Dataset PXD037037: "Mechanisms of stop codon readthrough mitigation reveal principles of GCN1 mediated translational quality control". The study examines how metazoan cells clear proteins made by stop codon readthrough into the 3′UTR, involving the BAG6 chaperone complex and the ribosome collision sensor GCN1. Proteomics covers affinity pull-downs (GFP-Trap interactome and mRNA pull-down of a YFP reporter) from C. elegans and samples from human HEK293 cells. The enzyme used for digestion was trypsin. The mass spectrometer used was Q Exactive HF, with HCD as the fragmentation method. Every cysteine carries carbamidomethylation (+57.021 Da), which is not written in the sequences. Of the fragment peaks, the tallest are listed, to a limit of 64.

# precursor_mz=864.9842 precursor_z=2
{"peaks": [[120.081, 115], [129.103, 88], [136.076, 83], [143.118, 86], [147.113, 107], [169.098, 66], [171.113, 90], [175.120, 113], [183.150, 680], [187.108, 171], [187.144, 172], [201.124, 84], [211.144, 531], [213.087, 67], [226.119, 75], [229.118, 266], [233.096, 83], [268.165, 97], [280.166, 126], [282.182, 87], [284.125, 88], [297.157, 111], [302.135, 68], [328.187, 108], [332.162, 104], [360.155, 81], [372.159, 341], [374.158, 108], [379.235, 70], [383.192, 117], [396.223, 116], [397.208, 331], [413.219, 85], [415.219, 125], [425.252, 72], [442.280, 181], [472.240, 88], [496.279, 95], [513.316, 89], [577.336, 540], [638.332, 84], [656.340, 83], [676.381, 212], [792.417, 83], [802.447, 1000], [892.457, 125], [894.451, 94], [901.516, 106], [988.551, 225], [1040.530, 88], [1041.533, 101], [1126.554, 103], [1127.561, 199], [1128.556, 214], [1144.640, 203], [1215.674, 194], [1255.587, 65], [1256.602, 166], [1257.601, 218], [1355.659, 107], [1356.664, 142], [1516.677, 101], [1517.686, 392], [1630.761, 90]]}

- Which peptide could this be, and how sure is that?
  IDVSVAGVSVPGAPFSVK
Posterior probability: 99%
Other possibilities: n/a

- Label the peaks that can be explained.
  802.447 is y(8), 577.336 is y(5), 397.208 is b(4)-H2O, 229.118 is b(2), 988.551 is y(10), 1144.640 is y(12), 1215.674 is y(13), 415.219 is b(4), 120.081 is imm(F), 328.187 is b(3), 147.113 is y(1), 901.516 is y(9), 332.162 is PFS internal, 496.279 is b(5)-H2O, 129.103 is y(1)-H2O, 284.125 is DVS-H2O internal, 201.124 is a(2), 226.119 is PGA internal, 302.135 is DVS internal

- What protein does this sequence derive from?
  Calponin-homology (CH) domain-containing protein (fln-1, U4PBJ9, Caenorhabditis elegans), residues 716 to 733.

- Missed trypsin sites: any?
  There are none.